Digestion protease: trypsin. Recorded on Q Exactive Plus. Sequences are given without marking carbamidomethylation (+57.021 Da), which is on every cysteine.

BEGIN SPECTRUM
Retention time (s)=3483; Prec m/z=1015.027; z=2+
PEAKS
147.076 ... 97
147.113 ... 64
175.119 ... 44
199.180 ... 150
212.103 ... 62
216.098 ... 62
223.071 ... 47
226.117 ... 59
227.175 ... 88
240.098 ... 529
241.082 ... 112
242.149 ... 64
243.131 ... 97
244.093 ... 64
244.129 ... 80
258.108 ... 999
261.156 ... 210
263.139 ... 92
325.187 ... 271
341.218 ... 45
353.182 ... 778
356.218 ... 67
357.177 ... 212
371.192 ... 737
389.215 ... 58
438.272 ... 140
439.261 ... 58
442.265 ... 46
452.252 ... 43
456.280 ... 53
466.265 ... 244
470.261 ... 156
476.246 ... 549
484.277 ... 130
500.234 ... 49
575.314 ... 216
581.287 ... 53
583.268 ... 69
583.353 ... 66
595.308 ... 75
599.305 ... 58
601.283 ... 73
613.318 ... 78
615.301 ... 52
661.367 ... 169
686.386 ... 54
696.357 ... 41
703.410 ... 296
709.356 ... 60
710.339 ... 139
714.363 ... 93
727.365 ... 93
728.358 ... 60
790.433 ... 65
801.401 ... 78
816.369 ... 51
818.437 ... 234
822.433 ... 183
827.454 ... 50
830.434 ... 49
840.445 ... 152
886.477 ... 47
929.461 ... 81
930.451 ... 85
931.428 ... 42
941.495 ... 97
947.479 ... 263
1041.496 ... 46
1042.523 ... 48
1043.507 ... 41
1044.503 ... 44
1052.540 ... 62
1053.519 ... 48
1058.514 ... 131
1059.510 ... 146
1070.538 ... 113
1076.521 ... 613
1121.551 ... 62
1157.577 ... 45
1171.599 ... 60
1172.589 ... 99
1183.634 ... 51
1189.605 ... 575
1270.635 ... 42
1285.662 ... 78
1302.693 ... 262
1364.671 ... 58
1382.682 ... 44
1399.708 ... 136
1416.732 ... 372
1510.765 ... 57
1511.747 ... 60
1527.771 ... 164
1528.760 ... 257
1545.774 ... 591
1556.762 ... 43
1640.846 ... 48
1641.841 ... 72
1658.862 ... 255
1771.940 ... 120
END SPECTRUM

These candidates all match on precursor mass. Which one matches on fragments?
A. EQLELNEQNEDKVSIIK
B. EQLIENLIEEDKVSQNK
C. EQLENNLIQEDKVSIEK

EQLIENLIEEDKVSQNK, labeled B. Matched fragment ions of the b and y series: 11 for A, 24 for B and 7 for C.

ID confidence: secure
Fragment assignments:
- 258.108: b2
- 353.182: b3-H2O
- 371.192: b3
- 1076.521: y9
- 1545.774: y13
- 1189.605: y10
- 476.246: y4
- 240.098: b2-H2O
- 1416.732: y12
- 703.410: y6
- 947.479: y8
- 1302.693: y11
- 1528.760: y13-NH3
- 1658.862: y14
- 466.265: b4-H2O
- 818.437: y7
- 575.314: y5
- 357.177: internal IEN
- 261.156: y2
- 822.433: b7-H2O
- 1527.771: y13-H2O
- 470.261: internal LIEN
- 840.445: b7
- 199.180: internal LI-CO
- 1059.510: y9-H2O 13C
- 710.339: b6-NH3
- 1399.708: y12-NH3
- 1058.514: y9-H2O
- 484.277: b4
- 1771.940: y15
- 241.082: b2-NH3
- 1172.589: y10-NH3
- 941.495: y16-H2O^2
- 727.365: b6
- 227.175: internal LI
- 930.451: y8-NH3
- 929.461: y8-H2O
- 244.129: y2-NH3
- 613.318: b5
- 1285.662: y11-NH3
- 595.308: y10^2
- 1641.841: y14-NH3
- 356.218: internal LIE
- 242.149: internal QL
- 244.093: internal EN
- 147.113: y1
- 216.098: internal SQ
- 709.356: b6-H2O
- 1171.599: y10-H2O
- 389.215: y3
- 686.386: y6-NH3
- 456.280: a4
- 1640.846: b14
- 886.477: y15^2
- 341.218: internal NLI